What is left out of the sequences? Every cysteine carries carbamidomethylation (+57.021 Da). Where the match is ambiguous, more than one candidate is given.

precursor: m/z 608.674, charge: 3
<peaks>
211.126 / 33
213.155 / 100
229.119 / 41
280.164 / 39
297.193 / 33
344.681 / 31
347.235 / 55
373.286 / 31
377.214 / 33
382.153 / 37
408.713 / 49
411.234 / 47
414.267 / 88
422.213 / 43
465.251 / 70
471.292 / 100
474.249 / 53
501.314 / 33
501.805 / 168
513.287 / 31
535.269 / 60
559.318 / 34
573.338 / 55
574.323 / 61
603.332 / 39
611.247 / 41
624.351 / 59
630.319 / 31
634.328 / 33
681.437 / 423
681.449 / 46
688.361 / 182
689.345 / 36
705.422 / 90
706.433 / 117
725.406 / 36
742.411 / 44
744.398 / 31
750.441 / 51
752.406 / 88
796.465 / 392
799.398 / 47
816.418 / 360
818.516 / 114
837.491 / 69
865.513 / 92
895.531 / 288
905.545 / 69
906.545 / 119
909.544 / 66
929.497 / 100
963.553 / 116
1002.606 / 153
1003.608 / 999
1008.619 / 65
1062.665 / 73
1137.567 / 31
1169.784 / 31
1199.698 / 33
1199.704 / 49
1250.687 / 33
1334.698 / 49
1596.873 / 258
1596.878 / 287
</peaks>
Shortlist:
1. RM[Oxidation]GLVDQLVDPLGPGLK: 99%
Modifications: oxidation on M2; Theoretical neutral mass: 1822.9975 Da; Explained intensity: 36%; Backbone bonds with an ion: 8 of 16; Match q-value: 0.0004; Order not shown by the fragments: R1-L4, V5-D6, P11-L12, P14-K17
Peak annotations:
  229.119 b4-NH3²⁺
  344.681 b6²⁺
  408.713 b7²⁺
  414.267 y4
  465.251 b8²⁺
  471.292 y5
  474.249 b4
  624.351 b6-CH4SO
  681.437 y7
  688.361 b6
  796.465 y8
  799.398 b7-NH3
  816.418 b7
  895.531 y9
  929.497 b8
  1008.619 y10

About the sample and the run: Sample species: Xenopus laevis. Sample conditions: material: chromatin immunoprecipitate from sperm nuclei replicated in egg extract; extract: formaldehyde cross-linked chromatin immunoprecipitation, in-gel tryptic digest. Proteins were digested with trypsin. Acquired on TripleTOF 4600.